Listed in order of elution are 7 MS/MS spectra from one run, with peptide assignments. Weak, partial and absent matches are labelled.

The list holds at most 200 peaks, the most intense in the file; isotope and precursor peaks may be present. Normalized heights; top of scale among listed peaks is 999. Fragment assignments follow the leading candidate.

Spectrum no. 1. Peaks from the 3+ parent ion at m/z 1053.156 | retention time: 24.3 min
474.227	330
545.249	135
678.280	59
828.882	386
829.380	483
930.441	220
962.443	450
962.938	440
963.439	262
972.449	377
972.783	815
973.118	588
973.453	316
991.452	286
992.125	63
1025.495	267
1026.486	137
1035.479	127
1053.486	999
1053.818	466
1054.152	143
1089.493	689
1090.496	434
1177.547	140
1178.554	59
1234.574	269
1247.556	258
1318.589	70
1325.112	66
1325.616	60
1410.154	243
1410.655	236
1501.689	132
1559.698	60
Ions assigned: [(474.23, "y4"), (678.28, "y6"), (1089.49, "y10"), (545.25, "y10++"), (1247.56, "y12"), (1318.59, "y13"), (1559.70, "y16"), (828.88, "y17++"), (962.44, "y20++"), (991.45, "y33+++"), (1035.48, "b13"), (1177.55, "b15"), (1234.57, "b16"), (1501.69, "b19"), (1025.50, "y10-CH4SO"), (930.44, "y20-CH4SO++"), (829.38, "y17++ 13C"), (962.94, "y20++ 13C"), (963.44, "y20++ 13C2"), (1090.50, "y10 13C"), (1178.55, "b15 13C")]
Best hit: GGAGPP[+15.9949]GPEGGKGAAGP[+15.9949]PGPP[+15.9949]GAAGTP[+15.9949]GLQGM[+15.9949]P[+15.9949]GER 0.20 or GGAGP[+15.9949]PGPEGGKGAAGPP[+15.9949]GPP[+15.9949]GAAGTP[+15.9949]GLQGM[+15.9949]P[+15.9949]GER 0.20
The site of the modification is ambiguous.
Observed mass: 3156.446 Da

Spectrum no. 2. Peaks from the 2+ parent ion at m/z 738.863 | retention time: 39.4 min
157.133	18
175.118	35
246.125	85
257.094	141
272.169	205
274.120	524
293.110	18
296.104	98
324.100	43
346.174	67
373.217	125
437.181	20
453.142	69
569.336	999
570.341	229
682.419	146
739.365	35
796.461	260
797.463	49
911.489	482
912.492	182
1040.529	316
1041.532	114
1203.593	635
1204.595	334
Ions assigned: [(175.12, "y1"), (272.17, "y2"), (373.22, "y3"), (569.34, "y5"), (682.42, "y6"), (796.46, "y7"), (911.49, "y8"), (1040.53, "y9"), (1203.59, "y10"), (274.12, "b2"), (437.18, "b3"), (246.13, "a2"), (293.11, "YE internal"), (296.10, "C[+57.0215]Y-CO internal"), (324.10, "C[+57.0215]Y internal"), (453.14, "C[+57.0215]YE internal"), (570.34, "y5 13C"), (797.46, "y7 13C"), (912.49, "y8 13C"), (1041.53, "y9 13C"), (1204.60, "y10 13C")]
Best hit: LC[+57.0215]YEN[+0.9840]NIPVTPR 0.95
Mods: carbamidomethylation on C2 and deamidation on N5; Calculated mass: 1475.7079 Da; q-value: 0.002; Observed mass: 1475.711 Da

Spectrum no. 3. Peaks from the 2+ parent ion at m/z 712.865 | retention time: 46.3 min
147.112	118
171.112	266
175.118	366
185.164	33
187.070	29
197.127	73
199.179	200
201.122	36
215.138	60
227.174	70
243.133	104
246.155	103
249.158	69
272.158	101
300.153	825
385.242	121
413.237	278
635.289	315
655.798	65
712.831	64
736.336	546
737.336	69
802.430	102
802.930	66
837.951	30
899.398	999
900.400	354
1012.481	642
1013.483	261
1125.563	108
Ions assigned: [(175.12, "y1"), (635.29, "y6"), (736.34, "y7"), (899.40, "y8"), (1012.48, "y9"), (1125.56, "y10"), (171.11, "b2"), (300.15, "b3"), (413.24, "b4"), (272.16, "a3"), (385.24, "a4"), (187.07, "GE internal"), (199.18, "IL-CO internal"), (215.14, "EI-CO internal"), (227.17, "IL internal"), (243.13, "EI internal"), (737.34, "y7 13C"), (900.40, "y8 13C"), (1013.48, "y9 13C")]
Best hit: LGEILYTGC[+57.0215]GVSR 0.99
Mods: carbamidomethylation on C9; Calculated mass: 1423.7129 Da; Observed mass: 1423.715 Da

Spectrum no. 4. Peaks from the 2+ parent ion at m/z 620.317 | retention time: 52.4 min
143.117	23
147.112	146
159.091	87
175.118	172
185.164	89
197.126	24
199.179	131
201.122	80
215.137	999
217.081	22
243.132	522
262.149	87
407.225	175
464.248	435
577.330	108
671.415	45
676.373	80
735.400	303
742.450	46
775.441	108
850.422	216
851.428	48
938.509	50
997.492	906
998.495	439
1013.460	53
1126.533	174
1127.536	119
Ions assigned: [(147.11, "y1"), (407.23, "y3"), (464.25, "y4"), (577.33, "y5"), (735.40, "y7"), (850.42, "y8"), (997.49, "y9"), (1126.53, "y10"), (243.13, "b2"), (215.14, "a2"), (851.43, "y8 13C"), (998.50, "y9 13C"), (1127.54, "y10 13C")]
Best hit: IEFN[+0.9840]SALGPYK 0.99
Mods: deamidation on N4; Calculated mass: 1238.6183 Da; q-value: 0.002; Observed mass: 1238.619 Da

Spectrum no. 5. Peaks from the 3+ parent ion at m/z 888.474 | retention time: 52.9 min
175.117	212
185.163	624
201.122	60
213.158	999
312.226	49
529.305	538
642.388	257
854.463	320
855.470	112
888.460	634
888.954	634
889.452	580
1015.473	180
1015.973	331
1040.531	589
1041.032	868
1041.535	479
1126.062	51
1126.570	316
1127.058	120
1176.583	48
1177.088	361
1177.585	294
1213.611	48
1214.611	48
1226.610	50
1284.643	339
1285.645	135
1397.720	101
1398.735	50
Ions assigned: [(175.12, "y1"), (529.31, "y4"), (642.39, "y5"), (854.46, "y7"), (1126.57, "y10"), (1213.61, "y11"), (1284.64, "y12"), (1397.72, "y13"), (1040.53, "y20++"), (1126.06, "y22++"), (1176.58, "y23++"), (213.16, "b2"), (312.23, "b3"), (185.16, "a2"), (888.46, "precursor+++"), (201.12, "VT internal"), (855.47, "y7 13C"), (1041.03, "y20++ 13C"), (1041.54, "y20++ 13C2"), (1214.61, "y11 13C"), (1285.65, "y12 13C"), (1398.74, "y13 13C")]
Best hit: VLVTGNPANTN[+0.9840]ALIASSNAPDIPKER 0.45 or VLVTGNPAN[+0.9840]TNALIASSNAPDIPKER 0.40
The site of the modification is ambiguous.
Observed mass: 2662.400 Da

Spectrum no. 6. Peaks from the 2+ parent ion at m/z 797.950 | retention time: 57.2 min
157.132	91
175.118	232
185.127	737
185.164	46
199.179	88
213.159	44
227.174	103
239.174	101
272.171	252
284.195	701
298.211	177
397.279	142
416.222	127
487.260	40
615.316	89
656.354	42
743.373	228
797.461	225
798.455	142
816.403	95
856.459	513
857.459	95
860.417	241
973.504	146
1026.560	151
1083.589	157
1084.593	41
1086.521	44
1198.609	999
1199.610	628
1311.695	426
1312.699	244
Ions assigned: [(175.12, "y1"), (272.17, "y2"), (416.22, "y4"), (487.26, "y5"), (615.32, "y6"), (743.37, "y7"), (856.46, "y8"), (1026.56, "y10"), (1083.59, "y11"), (1198.61, "y12"), (1311.70, "y13"), (656.35, "y13++"), (185.13, "b2"), (284.20, "b3"), (397.28, "b4"), (157.13, "a2"), (185.16, "VL-CO internal"), (199.18, "IL-CO internal"), (213.16, "VL internal"), (227.17, "IL internal"), (857.46, "y8 13C"), (1084.59, "y11 13C"), (1199.61, "y12 13C"), (1312.70, "y13 13C")]
Best hit: IAVLN[+0.9840]GGILQQAGSPR 0.90
Mods: deamidation on N5; Calculated mass: 1593.8839 Da; Observed mass: 1593.885 Da

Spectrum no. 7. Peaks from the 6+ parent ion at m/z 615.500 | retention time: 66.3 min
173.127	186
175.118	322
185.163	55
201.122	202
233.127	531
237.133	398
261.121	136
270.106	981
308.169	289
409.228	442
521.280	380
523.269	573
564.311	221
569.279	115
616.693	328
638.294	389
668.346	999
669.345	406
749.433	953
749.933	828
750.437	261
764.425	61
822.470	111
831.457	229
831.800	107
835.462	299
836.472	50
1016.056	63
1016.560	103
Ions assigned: [(175.12, "y1"), (409.23, "y3"), (523.27, "y4"), (638.29, "y5"), (749.43, "y13++"), (1016.06, "y18++"), (237.13, "b2"), (308.17, "b3"), (521.28, "b5"), (668.35, "b6"), (233.13, "PY-CO internal"), (261.12, "PY internal"), (270.11, "PGD internal"), (669.35, "b6 13C"), (749.93, "y13++ 13C"), (750.44, "y13++ 13C2"), (1016.56, "y18++ 13C")]
Best hit: VHAVNFPGDPYPIHIDATFVPLRPGLIIN[+0.9840]NPHR 0.80 or VHAVNFPGDPYPIHIDATFVPLRPGLIINN[+0.9840]PHR 0.10
The site of the modification is ambiguous.
Observed mass: 3686.956 Da

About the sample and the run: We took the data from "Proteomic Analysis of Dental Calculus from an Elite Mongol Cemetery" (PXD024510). Sample conditions: organism: Homo sapiens; material: dental calculus (archaeological); extract: SP3 protein extraction, trypsin digest. The proteins had been digested by trypsin. The data come from Q Exactive.